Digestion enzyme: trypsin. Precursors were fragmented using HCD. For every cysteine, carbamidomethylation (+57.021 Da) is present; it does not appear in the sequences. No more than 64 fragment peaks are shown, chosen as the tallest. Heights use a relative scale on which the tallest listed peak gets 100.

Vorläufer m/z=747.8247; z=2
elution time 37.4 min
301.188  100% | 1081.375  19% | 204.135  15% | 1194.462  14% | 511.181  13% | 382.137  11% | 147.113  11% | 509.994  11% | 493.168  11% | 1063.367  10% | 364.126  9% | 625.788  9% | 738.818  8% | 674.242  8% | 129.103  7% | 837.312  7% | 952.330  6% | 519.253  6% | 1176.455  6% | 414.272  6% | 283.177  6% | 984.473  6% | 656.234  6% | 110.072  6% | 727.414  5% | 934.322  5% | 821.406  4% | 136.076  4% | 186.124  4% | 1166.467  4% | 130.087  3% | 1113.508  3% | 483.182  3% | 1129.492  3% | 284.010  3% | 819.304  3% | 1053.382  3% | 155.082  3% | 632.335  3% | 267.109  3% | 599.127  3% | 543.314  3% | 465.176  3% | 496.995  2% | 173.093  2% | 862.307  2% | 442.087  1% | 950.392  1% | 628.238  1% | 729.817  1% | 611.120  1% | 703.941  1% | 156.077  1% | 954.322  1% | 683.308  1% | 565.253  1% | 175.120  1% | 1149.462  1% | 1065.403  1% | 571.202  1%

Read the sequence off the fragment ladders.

The 2+ precursor ion, m/z 747.8247, has neutral mass 1493.635 Da.

The y ladder begins at 19.018 (water plus a proton) and is read from the C-terminus:
y1 147.113: +128.095 = K
y2 204.135: +57.022 = G
y3 301.188: +97.053 = P
y4 414.272: +113.084 = L/I
y5 543.314: +129.042 = E
y7 821.406: +278.092 = a mass that would fit D + Y, or F + M, or M + M(+15.99)
y8 984.473: +163.067 = Y
y9 1113.508: +129.035 = E
Last y ion to whole peptide (MH+): 381.13 = a stretch that the mass alone does not identify

b ions, from the N-terminus, starting at a proton (1.007):
b? 382.137: +381.130 = a stretch that the mass alone does not identify
b? 511.181: +129.044 = E
b? 674.242: +163.061 = Y
b? 837.312: +163.070 = Y
b? 952.330: +115.018 = a mass that would fit D
b? 1081.375: +129.045 = E
b? 1194.462: +113.087 = L/I
Subtracting water and the last b ion from MH+: 282.17 = a stretch that the mass alone does not identify

Partial sequence: {381.130}EYY{115.018}ELPGK. Read L as L or I.

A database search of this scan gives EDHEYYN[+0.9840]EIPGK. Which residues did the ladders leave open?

381.130: EDH, 381.128 by calculation
115.018: N[+0.9840], 115.027 by calculation
Peptide mass: 1493.631 Da (calculated).

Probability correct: 99%
Peak labels: imm(H) = 110.07, y1-H2O = 129.10, y1-NH3 = 130.09, imm(Y) = 136.08, y1 = 147.11, int. PG = 155.08, y2-H2O = 186.12, y2 = 204.14, int. HE = 267.11, y3-H2O = 283.18, y3 = 301.19, b3-H2O = 364.13, b3 = 382.14, y4 = 414.27, a4 = 483.18, b4-H2O = 493.17, b4 = 511.18, y5 = 543.31, int. EYYN[+0.9840] = 571.20, y10 2+ = 625.79, b5-H2O = 656.23, b5 = 674.24, y11 2+ = 683.31, precursor-H2O 2+ = 738.82, b6-H2O = 819.30, y7 = 821.41, b6 = 837.31, b7-H2O = 934.32, b7 = 952.33, y8 = 984.47, a8 = 1053.38, b8-H2O = 1063.37, b8 = 1081.38, y9 = 1113.51, a9 = 1166.47, b9-H2O = 1176.46, b9 = 1194.46